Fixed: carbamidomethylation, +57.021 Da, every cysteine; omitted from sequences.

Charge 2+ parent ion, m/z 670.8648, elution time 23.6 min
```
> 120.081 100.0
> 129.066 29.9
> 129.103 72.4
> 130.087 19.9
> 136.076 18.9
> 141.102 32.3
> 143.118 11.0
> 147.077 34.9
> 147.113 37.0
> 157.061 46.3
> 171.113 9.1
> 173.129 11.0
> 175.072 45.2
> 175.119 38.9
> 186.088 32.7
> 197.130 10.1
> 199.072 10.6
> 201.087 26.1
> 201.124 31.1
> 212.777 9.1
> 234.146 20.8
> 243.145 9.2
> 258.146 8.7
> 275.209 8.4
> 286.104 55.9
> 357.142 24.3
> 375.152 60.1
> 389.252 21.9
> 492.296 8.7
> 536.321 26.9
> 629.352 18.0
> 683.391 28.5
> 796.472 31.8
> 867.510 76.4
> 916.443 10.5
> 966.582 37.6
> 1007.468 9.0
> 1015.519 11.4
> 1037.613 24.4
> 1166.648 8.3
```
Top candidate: SSEAVALFFNKK (99%)
Mods: none; Calculated mass: 1339.7136 Da; Explained intensity: 72%; Cleavages seen: 10 of 11; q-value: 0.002; Protein match: Scleritin (I1VRM5); Measured neutral mass: 1339.715 Da; Termini: one end was not made by the enzyme; Stretches of unproven order: none
Explained peaks: 147.113: y1; 275.209: y2; 389.252: y3; 536.321: y4; 683.391: y5; 796.472: y6; 867.510: y7; 966.582: y8; 1037.613: y9; 1166.648: y10; 175.072: b2; 375.152: b4; 129.103: y1-H2O; 130.087: y1-NH3; 157.061: b2-H2O; 286.104: b3-H2O; 357.142: b4-H2O; 147.077: a2; 143.118: internal AV-CO; 171.113: internal AV; 201.087: internal EA; 243.145: internal NK; 120.081: immonium F

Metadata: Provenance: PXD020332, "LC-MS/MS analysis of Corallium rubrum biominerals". The sample was prepared from Corallium rubrum. Recorded for this sample: material: sclerites; extract: insoluble organic matrix (acetic acid insoluble); setting: aquarium-cultured colonies, 18 °C seawater. The proteins were cleaved with trypsin. The spectra were recorded on Q Exactive HF.